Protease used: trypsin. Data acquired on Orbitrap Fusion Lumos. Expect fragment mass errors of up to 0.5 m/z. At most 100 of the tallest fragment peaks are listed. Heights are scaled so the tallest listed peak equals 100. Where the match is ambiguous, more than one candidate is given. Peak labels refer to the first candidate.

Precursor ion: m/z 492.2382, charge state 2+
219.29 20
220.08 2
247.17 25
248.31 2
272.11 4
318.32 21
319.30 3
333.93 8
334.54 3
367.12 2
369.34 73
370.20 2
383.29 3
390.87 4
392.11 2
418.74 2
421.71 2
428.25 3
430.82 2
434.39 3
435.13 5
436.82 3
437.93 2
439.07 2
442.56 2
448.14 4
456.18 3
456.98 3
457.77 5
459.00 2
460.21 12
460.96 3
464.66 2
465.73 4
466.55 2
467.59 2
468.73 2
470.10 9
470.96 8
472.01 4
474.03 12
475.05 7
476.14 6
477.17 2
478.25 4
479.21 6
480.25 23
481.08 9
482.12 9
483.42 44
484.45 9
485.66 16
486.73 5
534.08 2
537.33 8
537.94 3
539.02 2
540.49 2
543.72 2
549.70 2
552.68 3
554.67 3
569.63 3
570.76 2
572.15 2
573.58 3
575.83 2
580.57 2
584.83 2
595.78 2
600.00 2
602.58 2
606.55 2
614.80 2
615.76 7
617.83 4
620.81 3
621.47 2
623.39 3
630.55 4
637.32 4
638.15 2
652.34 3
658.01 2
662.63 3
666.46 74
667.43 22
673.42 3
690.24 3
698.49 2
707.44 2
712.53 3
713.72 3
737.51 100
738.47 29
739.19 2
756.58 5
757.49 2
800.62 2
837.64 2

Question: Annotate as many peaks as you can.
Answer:
* 666.46 = y5
* 737.51 = y6
* 369.34 = y6²⁺
* 247.17 = b2
* 318.32 = b3
* 673.42 = b6-NH3
* 219.29 = a2
* 483.42 = p-H2O²⁺
* 667.43 = y5 M+1
* 738.47 = y6 M+1

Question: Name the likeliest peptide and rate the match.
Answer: {"FVAPQM[+15.9949]M[+15.9949]K": "very high"}

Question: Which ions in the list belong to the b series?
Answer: b2 and b3.

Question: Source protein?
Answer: phospholipid:diacylglycerol acyltransferase (SELMODRAFT_164869, D8QRR6), residues 448 to 455 (other genes whose proteins hold it: 1).

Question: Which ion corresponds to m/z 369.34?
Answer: m/z 369.34 is labelled y6²⁺, which refers to the last 6 residues (APQMMK), charge 2+.

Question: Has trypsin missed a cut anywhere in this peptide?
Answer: No site was missed.